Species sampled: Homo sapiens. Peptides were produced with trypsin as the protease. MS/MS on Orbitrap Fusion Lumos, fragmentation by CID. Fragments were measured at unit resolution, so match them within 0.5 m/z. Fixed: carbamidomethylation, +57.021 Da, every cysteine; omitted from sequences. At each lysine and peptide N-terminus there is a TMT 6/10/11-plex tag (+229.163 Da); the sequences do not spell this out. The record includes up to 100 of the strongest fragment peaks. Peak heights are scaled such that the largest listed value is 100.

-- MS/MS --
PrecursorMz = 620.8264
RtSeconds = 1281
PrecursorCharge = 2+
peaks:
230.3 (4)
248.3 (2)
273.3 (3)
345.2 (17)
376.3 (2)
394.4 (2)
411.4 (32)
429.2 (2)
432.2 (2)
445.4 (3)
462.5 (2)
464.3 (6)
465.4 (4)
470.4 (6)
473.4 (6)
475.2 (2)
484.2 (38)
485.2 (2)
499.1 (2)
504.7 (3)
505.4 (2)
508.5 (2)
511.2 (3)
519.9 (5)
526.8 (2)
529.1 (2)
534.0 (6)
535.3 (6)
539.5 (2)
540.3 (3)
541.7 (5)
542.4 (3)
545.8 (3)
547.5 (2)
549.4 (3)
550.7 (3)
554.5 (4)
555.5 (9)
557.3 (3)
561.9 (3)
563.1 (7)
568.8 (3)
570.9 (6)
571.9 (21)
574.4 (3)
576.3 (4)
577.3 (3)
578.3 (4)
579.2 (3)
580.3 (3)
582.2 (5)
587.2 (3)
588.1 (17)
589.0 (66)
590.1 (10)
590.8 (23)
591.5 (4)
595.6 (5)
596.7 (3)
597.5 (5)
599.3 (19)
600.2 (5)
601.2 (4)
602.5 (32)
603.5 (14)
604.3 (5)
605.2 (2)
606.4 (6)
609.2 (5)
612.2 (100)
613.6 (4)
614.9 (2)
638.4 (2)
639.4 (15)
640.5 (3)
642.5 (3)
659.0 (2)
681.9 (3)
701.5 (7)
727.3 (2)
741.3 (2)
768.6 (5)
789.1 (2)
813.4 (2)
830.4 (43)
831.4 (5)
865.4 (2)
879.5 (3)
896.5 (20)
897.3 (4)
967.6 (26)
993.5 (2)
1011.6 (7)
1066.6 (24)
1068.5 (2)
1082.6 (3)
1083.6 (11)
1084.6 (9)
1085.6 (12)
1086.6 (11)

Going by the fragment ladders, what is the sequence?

The precursor is at m/z 620.8264, its charge is 2+, and its neutral mass is 1239.638 Da.

Reading from the C-terminal end, the y series starts at water plus a proton (19.018):
y(n) 411.4: +392.4 = a gap, not read here
y(n) 540.3: +128.9 = E
y(n) 639.4: +99.1 = V
y(n) 896.5: +257.1 = a gap, perhaps A + W, or C(+57.02) + P, or E + Q, or R + T
Gap between the last y ion and the whole peptide (MH+): 344.1 = D with the terminal +229.16

Here is the b series, read from the N-terminus and starting from a proton (1.007):
b1 345.2: +344.2 = D with the terminal +229.16
b2 473.4: +128.2 = Q
b3 602.5: +129.1 = E
b4 701.5: +99.0 = V
b5 830.4: +128.9 = E
b6 967.6: +137.2 = H
b7 1066.6: +99.0 = V
Spacing between the final b ion and MH+ minus water: 156.0 = R

Match = DQEVEHVR, mass (calc.) = 1239.641 Da.

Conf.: 99%
Peaks accounted for: b1 at 345.2, y3 at 411.4, a2 at 445.4, b2 at 473.4, b6²⁺ at 484.2, y4 at 540.3, a3 at 574.4, b3 at 602.5, b3 iso1 at 603.5, precursor-H2O²⁺ at 612.2, y5 at 639.4, y5 iso1 at 640.5, b4 at 701.5, b5-NH3 at 813.4, b5 at 830.4, b5 iso1 at 831.4, y7-NH3 at 879.5, y7 at 896.5, y7 iso1 at 897.3, b6 at 967.6, b7 at 1066.6